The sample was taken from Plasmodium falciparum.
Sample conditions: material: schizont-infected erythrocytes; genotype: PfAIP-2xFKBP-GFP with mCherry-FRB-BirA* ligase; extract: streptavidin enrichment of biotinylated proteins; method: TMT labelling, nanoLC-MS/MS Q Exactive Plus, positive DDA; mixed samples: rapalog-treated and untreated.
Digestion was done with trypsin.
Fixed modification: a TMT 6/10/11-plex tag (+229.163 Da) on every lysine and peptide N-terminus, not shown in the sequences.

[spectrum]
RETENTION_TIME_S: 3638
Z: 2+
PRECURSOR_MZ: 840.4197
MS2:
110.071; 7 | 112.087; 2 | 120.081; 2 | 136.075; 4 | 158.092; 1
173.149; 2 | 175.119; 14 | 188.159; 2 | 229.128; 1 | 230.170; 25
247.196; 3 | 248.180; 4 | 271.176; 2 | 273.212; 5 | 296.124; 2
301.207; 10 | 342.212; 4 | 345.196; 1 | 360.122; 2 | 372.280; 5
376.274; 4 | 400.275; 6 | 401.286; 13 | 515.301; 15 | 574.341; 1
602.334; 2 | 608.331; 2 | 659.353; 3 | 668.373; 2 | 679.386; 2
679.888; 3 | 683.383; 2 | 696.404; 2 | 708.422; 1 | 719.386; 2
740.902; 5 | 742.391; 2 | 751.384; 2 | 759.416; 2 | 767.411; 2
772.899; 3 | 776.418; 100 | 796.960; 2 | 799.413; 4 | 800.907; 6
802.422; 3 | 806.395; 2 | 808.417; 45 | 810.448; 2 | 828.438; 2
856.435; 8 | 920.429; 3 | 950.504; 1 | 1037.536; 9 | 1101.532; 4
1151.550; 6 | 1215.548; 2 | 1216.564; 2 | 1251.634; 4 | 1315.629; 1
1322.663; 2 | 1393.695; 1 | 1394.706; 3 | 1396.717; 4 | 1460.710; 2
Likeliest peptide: AVDSGM[Oxidation]NPM[Oxidation]DLLR
Confidence in the match: 0.99
Modifications: oxidation on M6 and oxidation on M9
Explained intensity: 45%
Backbone bonds with an ion: 9 of 12
From protein: Hsp60 (Q27723)
Protein's organism: Plasmodium falciparum
Residues whose order the peaks leave open: P8-D10
Assigned peaks:
ion	m/z
immonium R-NH3	112.087
y1-NH3	158.092
y1	175.119
cleaved tag	230.170
y2-NH3	271.176
a1	273.212
b1	301.207
int. PM[Oxidation]D	360.122
a2	372.280
b2	400.275
y3	401.286
b3	515.301
a4	574.341
b4	602.334
b5	659.353
y6-CH4SO	696.404
y6-H2O	742.391
b6	806.395
parent-CH4SO++	808.417
y7-CH4SO	810.448
y7-H2O	856.435
b7	920.429
y10-CH4SO	1101.532
b10-CH4SO	1215.548
y11-CH4SO	1216.564
y12-CH4SO	1315.629